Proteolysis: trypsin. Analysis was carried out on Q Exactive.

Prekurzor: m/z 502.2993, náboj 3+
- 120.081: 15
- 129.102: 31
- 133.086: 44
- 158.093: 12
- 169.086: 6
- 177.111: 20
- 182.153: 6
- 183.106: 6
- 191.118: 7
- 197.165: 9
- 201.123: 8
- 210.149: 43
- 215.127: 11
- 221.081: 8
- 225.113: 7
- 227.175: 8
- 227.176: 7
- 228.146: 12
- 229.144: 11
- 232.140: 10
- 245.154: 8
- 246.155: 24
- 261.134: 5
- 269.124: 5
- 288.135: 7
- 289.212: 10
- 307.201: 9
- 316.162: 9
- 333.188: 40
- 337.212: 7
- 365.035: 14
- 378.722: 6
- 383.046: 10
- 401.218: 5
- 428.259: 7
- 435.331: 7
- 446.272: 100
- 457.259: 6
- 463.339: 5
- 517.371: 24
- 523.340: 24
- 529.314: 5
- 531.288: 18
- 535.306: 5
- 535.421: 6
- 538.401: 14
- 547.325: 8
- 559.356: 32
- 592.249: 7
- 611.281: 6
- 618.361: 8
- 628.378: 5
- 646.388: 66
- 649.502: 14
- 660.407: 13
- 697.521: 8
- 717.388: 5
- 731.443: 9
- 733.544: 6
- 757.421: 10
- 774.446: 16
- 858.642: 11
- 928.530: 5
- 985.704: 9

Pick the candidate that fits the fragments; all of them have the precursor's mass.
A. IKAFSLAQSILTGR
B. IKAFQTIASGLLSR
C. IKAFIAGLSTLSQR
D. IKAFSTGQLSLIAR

Choose A, IKAFSLAQSILTGR. Series b and y, matched ions: 9 for A, 0 for B, 0 for C and 3 for D.

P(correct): 99%
Peak assignments:
120.081,immonium F
158.093,y_1-NH3
201.123,internal SL
215.127,y_4-NH3 2+
227.175,internal IL
232.140,y_2
316.162,y_3-NH3
333.188,y_3
378.722,y_7-H2O 2+
428.259,y_4-H2O
446.272,y_4
529.314,b_5-H2O
547.325,b_5
559.356,y_5
628.378,y_6-H2O
646.388,y_6
660.407,b_6
731.443,b_7
757.421,y_7-NH3
774.446,y_7
928.530,b_9-H2O